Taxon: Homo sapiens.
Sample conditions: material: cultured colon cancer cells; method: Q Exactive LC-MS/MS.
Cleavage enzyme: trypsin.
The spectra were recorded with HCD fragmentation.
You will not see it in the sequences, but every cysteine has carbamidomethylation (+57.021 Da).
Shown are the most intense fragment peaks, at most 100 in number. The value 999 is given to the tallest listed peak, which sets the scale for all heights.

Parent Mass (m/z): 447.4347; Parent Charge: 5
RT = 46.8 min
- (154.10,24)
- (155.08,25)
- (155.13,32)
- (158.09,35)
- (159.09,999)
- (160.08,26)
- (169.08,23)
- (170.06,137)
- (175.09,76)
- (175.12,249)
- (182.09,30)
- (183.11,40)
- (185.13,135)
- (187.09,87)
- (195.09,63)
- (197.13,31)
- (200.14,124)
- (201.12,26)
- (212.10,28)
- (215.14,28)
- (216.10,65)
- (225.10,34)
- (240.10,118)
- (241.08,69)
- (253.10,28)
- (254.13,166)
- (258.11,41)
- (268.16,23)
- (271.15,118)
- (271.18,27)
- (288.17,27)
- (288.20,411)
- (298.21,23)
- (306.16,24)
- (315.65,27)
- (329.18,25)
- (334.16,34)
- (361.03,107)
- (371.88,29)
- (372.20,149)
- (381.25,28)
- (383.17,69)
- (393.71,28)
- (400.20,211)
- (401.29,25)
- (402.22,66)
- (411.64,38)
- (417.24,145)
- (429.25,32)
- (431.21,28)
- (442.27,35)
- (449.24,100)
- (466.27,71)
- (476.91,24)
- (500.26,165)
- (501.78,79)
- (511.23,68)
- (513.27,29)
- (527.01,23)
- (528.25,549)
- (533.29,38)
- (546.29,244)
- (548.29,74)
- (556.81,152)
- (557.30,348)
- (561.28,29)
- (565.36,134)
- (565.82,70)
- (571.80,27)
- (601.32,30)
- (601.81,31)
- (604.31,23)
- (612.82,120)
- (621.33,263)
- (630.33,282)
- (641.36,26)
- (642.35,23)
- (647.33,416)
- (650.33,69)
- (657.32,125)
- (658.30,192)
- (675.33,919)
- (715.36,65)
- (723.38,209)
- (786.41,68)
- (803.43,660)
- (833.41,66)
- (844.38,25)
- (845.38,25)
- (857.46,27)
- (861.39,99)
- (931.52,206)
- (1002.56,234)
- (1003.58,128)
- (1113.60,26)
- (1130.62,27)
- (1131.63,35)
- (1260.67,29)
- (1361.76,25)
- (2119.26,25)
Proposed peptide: INREQFWEQAKKEEELR, probability 0.99
Calculated mass: 2232.1287 Da | Mass error: +3.7 ppm | Explained intensity: 66% | Protein match: Drebrin (DBN1, Q16643)
Explained peaks:
158.09 → y(1)-NH3
159.09 → immonium W
175.12 → y(1)
200.14 → a(2)
240.10 → internal EQ-H2O
258.11 → internal EQ
271.15 → internal NR
271.18 → y(2)-NH3
288.20 → y(2)
306.16 → internal FW-CO
334.16 → internal FW
393.71 → y(6)-NH3^2
400.20 → internal NRE
402.22 → y(6)^2
417.24 → y(3)
466.27 → y(7)^2
501.78 → y(8)^2
513.27 → b(4)
528.25 → internal NREQ
546.29 → y(4)
556.81 → y(9)-H2O^2
557.30 → y(9)-NH3^2
565.82 → y(9)^2
621.33 → y(10)-H2O^2
630.33 → y(10)^2
657.32 → y(5)-H2O
658.30 → y(5)-NH3
675.33 → y(5)
723.38 → y(11)^2
786.41 → y(6)-NH3
803.43 → y(6)
931.52 → y(7)
1002.56 → y(8)
1113.60 → y(9)-NH3
1130.62 → y(9)
1131.63 → y(9) iso1